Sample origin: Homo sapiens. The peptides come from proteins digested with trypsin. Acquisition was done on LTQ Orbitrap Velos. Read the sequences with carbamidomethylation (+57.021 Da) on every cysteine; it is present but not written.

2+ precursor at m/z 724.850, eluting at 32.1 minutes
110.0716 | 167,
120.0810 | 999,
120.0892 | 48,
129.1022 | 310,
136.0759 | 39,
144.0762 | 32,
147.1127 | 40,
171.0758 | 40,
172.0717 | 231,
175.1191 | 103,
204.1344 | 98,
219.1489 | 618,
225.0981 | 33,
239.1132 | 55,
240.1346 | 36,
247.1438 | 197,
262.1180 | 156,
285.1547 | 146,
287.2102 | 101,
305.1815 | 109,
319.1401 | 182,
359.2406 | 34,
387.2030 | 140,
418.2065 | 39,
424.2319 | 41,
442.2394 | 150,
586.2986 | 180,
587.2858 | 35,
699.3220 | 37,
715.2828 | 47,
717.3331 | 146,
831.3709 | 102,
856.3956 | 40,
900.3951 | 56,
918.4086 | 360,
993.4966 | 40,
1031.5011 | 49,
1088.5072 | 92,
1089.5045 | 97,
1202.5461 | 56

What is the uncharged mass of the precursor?
A neutral mass of 1447.685 Da follows from (m/z − 1.00728) × 2.

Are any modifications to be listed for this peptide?
The answer is no.

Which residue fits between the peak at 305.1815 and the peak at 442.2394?
The gap comes to 137.0579. The residue that fits is histidine (H), residue mass 137.0589.

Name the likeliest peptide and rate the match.
1) VFNGLSNMGSHTGK | secure, 99%

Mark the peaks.
  147.1127 y1
  204.1344 y2
  305.1815 y3
  442.2394 y4
  586.2986 y6
  717.3331 y7
  831.3709 y8
  918.4086 y9
  1031.5011 y10
  1088.5072 y11
  1202.5461 y12
  247.1438 b2
  418.2065 b4
  129.1022 y1-18
  424.2319 y4-18
  699.3220 y7-18
  900.3951 y9-18
  219.1489 a2
  144.0762 int(NG-28)
  172.0717 int(NG)
  225.0981 int(SH)
  239.1132 int(HT)
  262.1180 int(FN)
  285.1547 int(NGL)
  319.1401 int(FNG)
  110.0716 imm H
  120.0810 imm F
  1089.5045 y11 M+1

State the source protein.
Suprabasin (SBSN, Q6UWP8), residues 68 to 81.

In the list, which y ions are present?
y1, y2, y3, y4, y6, y7, y8, y9, y10, y11 and y12.

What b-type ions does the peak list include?
b2 and b4.

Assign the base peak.
The identity of the m/z 120.0810 peak is imm F: the immonium ion of phenylalanine.